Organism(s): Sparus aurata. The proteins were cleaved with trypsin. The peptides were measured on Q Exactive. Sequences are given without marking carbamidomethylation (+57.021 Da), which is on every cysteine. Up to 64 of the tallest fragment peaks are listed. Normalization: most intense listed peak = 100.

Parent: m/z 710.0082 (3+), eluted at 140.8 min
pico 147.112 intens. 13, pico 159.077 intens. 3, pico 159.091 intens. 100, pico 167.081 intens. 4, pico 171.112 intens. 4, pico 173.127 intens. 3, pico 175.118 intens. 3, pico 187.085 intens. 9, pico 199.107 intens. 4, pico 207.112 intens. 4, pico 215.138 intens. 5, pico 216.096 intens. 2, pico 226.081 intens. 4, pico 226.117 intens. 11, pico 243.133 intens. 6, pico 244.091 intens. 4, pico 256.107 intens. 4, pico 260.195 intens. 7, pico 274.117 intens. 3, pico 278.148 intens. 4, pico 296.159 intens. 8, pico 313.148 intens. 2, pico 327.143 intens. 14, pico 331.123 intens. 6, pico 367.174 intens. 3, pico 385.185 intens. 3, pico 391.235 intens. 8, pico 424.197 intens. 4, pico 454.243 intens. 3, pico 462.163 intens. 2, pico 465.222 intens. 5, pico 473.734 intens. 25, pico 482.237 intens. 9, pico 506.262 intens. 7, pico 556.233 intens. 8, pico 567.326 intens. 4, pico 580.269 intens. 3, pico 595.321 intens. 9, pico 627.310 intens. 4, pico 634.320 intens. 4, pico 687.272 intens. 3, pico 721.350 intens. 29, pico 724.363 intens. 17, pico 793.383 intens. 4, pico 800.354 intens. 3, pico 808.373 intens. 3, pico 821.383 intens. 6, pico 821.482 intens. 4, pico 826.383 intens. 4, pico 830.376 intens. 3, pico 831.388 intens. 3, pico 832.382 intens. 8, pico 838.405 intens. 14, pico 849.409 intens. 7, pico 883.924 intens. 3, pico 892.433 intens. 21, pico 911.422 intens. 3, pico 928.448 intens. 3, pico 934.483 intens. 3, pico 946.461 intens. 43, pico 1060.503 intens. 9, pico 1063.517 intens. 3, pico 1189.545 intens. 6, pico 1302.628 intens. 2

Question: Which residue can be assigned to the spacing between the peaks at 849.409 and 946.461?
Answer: A residue mass of 97.053, that of proline (P), matches the observed gap of 97.052.

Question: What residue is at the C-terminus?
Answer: K, that is, lysine.

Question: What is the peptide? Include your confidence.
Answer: ASWPPTWLENPR(cit)GEDIMK
Conf.: 0.90

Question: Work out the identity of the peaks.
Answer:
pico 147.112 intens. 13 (y(1)), pico 159.077 intens. 3 (b(2)), pico 159.091 intens. 100 (imm. W), pico 167.081 intens. 4 (?), pico 171.112 intens. 4 (internal PT-CO), pico 173.127 intens. 3 (?), pico 175.118 intens. 3 (?), pico 187.085 intens. 9 (?), pico 199.107 intens. 4 (internal PT), pico 207.112 intens. 4 (?), pico 215.138 intens. 5 (internal LE-CO), pico 216.096 intens. 2 (internal EN-CO), pico 226.081 intens. 4 (internal EN-H2O), pico 226.117 intens. 11 (?), pico 243.133 intens. 6 (internal LE), pico 244.091 intens. 4 (internal EN), pico 256.107 intens. 4 (internal SW-H2O), pico 260.195 intens. 7 (?), pico 274.117 intens. 3 (internal SW), pico 278.148 intens. 4 (y(2)), pico 296.159 intens. 8 (internal PPT), pico 313.148 intens. 2 (?), pico 327.143 intens. 14 (b(3)-H2O), pico 331.123 intens. 6 (?), pico 367.174 intens. 3 (internal PTW-H2O), pico 385.185 intens. 3 (internal PTW), pico 391.235 intens. 8 (y(3)), pico 424.197 intens. 4 (b(4)-H2O), pico 454.243 intens. 3 (?), pico 462.163 intens. 2 (?), pico 465.222 intens. 5 (y(8)-NH3²⁺), pico 473.734 intens. 25 (y(8)²⁺), pico 482.237 intens. 9 (internal WPPT), pico 506.262 intens. 7 (y(4)), pico 556.233 intens. 8 (internal PR(cit)GED), pico 567.326 intens. 4 (?), pico 580.269 intens. 3 (?), pico 595.321 intens. 9 (internal PPTWL), pico 627.310 intens. 4 (internal PTWLE), pico 634.320 intens. 4 (?), pico 687.272 intens. 3 (?), pico 721.350 intens. 29 (?), pico 724.363 intens. 17 (internal PPTWLE), pico 793.383 intens. 4 (?), pico 800.354 intens. 3 (?), pico 808.373 intens. 3 (b(7)-H2O), pico 821.383 intens. 6 (?), pico 821.482 intens. 4 (?), pico 826.383 intens. 4 (b(7)), pico 830.376 intens. 3 (?), pico 831.388 intens. 3 (?), pico 832.382 intens. 8 (y(7)-NH3), pico 838.405 intens. 14 (?), pico 849.409 intens. 7 (y(7)), pico 883.924 intens. 3 (y(15)-NH3²⁺), pico 892.433 intens. 21 (y(15)²⁺), pico 911.422 intens. 3 (?), pico 928.448 intens. 3 (y(8)-H2O), pico 934.483 intens. 3 (?), pico 946.461 intens. 43 (y(8)), pico 1060.503 intens. 9 (y(9)), pico 1063.517 intens. 3 (?), pico 1189.545 intens. 6 (y(10)), pico 1302.628 intens. 2 (y(11))

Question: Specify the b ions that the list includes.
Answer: b2 and b7.

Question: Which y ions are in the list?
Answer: y1, y2, y3, y4, y7, y8, y9, y10, y11 and y15.

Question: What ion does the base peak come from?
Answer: m/z 159.091 corresponds to imm. W, i.e. the immonium ion of tryptophan.

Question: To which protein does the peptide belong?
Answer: Glutathione S-transferase rho (LOC115579343, A0A671U273), residues 277 to 294.